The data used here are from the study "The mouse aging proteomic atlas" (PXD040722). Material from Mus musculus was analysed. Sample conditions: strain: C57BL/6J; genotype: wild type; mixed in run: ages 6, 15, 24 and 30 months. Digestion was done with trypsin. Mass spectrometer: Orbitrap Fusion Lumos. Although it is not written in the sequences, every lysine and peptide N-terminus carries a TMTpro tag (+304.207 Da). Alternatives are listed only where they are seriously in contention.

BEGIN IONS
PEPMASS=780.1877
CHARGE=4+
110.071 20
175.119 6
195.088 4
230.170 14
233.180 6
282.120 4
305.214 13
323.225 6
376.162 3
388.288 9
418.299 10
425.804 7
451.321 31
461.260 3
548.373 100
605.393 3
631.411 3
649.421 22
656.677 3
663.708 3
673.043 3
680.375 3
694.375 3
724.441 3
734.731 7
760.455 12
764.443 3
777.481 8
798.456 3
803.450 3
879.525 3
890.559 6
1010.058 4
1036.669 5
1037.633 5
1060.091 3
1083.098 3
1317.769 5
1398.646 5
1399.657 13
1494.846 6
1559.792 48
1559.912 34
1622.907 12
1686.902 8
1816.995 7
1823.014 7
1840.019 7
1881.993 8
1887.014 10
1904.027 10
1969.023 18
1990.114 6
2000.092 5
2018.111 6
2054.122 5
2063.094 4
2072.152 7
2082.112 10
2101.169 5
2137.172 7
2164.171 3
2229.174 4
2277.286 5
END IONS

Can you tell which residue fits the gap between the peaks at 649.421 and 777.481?
The peaks are 128.060 apart, matching glutamine (Q) with residue mass 128.059.

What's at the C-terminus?
Lysine [K].

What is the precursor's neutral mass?
Computed: 3116.722 Da. Method: (m/z − 1.00728) × 4.

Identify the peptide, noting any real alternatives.
LKGEM[Oxidation]M[Oxidation]DLQHGSLFLQTPK
Probability correct: 99%

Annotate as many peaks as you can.
451.321 is y1, 548.373 is y2, 649.421 is y3, 777.481 is y4, 890.559 is y5, 1037.633 is y6, 418.299 is b1, 425.804 is b2^2, 1036.669 is b4, 1686.902 is b9, 656.677 is b12^3, 694.375 is b13^3, 631.411 is y3-18, 760.455 is y4-17, 1494.846 is b8-64, 1622.907 is b9-64, 1816.995 is b11-64, 1904.027 is b12-64, 2063.094 is b13-18, 2164.171 is b14-64, 195.088 is int. HG, 282.120 is int. HGS, 110.071 is immonium H, 305.214 is intact tag

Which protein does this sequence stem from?
L-lactate dehydrogenase B chain (Ldhb, P16125), residues 59 to 77.

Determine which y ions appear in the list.
y1, y2, y3, y4, y5 and y6.

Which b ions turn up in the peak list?
b1, b2, b4, b9, b12 and b13.

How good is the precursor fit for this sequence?
The computed m/z is 780.1869; the error is therefore +1.1 ppm.